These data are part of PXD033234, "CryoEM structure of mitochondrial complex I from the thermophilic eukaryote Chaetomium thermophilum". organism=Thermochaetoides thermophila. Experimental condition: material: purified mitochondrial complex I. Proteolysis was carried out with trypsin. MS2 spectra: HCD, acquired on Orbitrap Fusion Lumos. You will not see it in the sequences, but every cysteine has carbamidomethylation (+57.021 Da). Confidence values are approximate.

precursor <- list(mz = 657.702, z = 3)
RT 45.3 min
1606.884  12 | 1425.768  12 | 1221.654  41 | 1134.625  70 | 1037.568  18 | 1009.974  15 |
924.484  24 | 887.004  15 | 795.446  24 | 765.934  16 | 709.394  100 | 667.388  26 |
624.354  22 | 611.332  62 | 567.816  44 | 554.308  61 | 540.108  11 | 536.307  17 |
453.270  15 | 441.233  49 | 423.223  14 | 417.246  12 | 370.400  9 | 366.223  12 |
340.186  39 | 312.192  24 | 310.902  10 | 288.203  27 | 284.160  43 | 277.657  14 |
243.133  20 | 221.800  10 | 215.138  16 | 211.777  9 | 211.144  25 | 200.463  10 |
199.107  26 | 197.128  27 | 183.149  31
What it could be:
  TPLELPVSPLEQIHEIR - 0.99
Mods: none | Calculated mass: 1970.0837 Da | Cleavages seen: 13 of 16 | Protein match: Clustered mitochondria protein homolog (CLU1, G0S6Y4) | Species: Chaetomium thermophilum | Observed mass: 1970.084 Da | Order taken from the database: T1-P2, P6-V7, I16-R17
Labelled peaks:
  288.203 y2
  417.246 y3
  277.657 y4²⁺
  667.388 y5
  795.446 y6
  924.484 y7
  1037.568 y8
  1134.625 y9
  567.816 y9²⁺
  1221.654 y10
  611.332 y10²⁺
  709.394 y12²⁺
  765.934 y13²⁺
  887.004 y15²⁺
  199.107 b2
  312.192 b3
  441.233 b4
  423.223 b4-H2O
  536.307 b5-H2O
  183.149 internal PL-CO
  197.128 internal PV
  211.144 internal PL
  215.138 internal LE-CO
  243.133 internal LE
  284.160 internal PVS
  340.186 internal PLE
  453.270 internal PLEL